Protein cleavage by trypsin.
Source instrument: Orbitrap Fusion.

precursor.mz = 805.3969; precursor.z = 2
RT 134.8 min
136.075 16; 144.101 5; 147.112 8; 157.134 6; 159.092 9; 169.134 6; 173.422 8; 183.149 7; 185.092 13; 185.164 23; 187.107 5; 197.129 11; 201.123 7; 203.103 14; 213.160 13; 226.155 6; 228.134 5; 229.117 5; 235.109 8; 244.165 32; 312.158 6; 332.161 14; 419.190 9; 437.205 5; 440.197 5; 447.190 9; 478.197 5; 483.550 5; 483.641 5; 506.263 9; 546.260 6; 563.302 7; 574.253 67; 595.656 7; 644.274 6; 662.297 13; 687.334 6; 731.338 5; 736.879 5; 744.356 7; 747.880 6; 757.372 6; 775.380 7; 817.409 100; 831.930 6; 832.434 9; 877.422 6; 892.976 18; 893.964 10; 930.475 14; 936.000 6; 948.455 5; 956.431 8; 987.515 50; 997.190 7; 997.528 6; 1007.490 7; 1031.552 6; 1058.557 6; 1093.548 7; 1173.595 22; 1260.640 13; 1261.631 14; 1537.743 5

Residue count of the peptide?
Its length is 14 residues.

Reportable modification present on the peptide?
No modifications to list.

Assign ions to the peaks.
y1 +K 147.112; y2 +P 244.165; y4 +FD 506.263; y7 +PVD 817.409; y9 +GI 987.515; y10 +W 1173.595; y11 +S 1260.640; b2 +TT 203.103; b4 +FS 437.205; y2-H2O 226.155; b2-H2O 185.092; b3-H2O 332.161; b4-H2O 419.190; b6-H2O 662.297; b7-H2O 775.380; internal-PV-CO 169.134; internal-PV 197.129; internal-FS 235.109; internal-PVD 312.158; internal-PVDFD 574.253; imm W 159.092

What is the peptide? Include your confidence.
TTFSWGIPVDFDPK, probability 99%

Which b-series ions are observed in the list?
b2 and b4.

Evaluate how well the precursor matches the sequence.
Error in ppm: -2.0 (calculated m/z 805.3985).